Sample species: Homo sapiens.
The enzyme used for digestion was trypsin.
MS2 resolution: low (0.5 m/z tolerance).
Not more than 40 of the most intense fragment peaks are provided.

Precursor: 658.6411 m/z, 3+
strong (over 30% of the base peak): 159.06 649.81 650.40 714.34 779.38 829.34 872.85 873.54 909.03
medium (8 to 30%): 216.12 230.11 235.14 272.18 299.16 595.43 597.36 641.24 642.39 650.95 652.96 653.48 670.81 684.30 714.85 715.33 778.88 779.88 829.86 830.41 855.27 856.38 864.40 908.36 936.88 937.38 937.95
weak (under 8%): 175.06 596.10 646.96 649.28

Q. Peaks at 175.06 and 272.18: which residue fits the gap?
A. The difference is 97.12, which corresponds to proline (P), residue mass 97.05.

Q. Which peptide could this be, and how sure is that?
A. TGASTESGRQEWSSTHPR
Confidence: almost certain, 99%

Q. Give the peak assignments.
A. y1 (175.06), b3 (230.11), y2 (272.18), b4-18 or y5^2+ (299.16), y5 (597.36), p-18^3+ (652.96), y11^2+ (670.81), y6 (684.30), y12^2+ (714.34), y13^2+ (778.88), y14^2+ (829.34), y15^2+ (872.85), y16^2+ (908.36), y17^2+ (937.38)

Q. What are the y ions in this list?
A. y1, y2, y5, y6, y11, y12, y13, y14, y15, y16 and y17.

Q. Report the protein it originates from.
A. Cornulin (CRNN, Q9UBG3), residues 406 to 423.